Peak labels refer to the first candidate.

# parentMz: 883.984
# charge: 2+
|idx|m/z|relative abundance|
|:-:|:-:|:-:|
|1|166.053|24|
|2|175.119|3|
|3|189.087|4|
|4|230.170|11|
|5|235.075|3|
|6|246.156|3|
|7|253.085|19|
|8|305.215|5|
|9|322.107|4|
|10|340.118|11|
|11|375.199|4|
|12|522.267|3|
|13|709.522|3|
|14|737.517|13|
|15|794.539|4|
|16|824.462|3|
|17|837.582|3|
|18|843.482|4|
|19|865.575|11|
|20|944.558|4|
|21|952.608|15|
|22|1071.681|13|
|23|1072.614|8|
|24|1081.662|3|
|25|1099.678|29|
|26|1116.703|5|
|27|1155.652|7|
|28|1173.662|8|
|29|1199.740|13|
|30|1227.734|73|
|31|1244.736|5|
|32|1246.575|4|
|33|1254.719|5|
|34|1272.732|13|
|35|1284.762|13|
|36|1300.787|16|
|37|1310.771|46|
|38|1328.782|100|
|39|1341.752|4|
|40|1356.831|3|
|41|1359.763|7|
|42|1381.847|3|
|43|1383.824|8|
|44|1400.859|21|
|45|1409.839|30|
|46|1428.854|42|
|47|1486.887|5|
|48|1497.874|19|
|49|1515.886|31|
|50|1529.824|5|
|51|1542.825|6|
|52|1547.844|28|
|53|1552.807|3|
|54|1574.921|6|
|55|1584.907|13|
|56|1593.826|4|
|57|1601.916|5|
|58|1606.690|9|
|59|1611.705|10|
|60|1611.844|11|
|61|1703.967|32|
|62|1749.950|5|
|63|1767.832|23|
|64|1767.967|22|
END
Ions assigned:
mz,ion
166.053,y1
253.085,y2
340.118,y3
737.517,b1
794.539,b2
865.575,b3
952.608,b4
1099.678,b5
1227.734,b6
1328.782,b7
1601.916,b10
189.087,y2-CH4SO
235.075,y2-H2O
322.107,y3-H2O
1081.662,b5-H2O
1310.771,b7-H2O
1409.839,b8-H2O
709.522,a1
837.582,a3
1071.681,a5
1199.740,a6
1300.787,a7
305.215,whole tag
Plausible peptides:
#1 [+304.2071]-K[+304.2071]GASFQTVSSM[+15.9949] | 99%
Mods: a TMTpro tag on the N-terminus, a TMTpro tag on K1 and oxidation on M11 | Calculated mass: 1765.9530 Da | Bonds covered: 10 of 10 | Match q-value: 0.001 | Protein match: Myosin heavy chain, cardiac muscle isoform isoform X3 (LOC103050634, A0A9F2QWV4) | Position in protein: 730-740 | Species: Python bivittatus | Peptide ends: one end was not made by the enzyme | Order not fixed by the main ion series: none

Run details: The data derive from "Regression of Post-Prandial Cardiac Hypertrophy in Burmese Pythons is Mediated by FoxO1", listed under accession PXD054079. Organism: Python bivittatus. Sample details: material: heart ventricle tissue; mixed: pooled feeding timepoints (TMT multiplex). The sample was digested using trypsin. Instrument for these spectra: Q Exactive HF-X. Where isotope peaks gave a fragment's charge, it was converted to its singly charged m/z.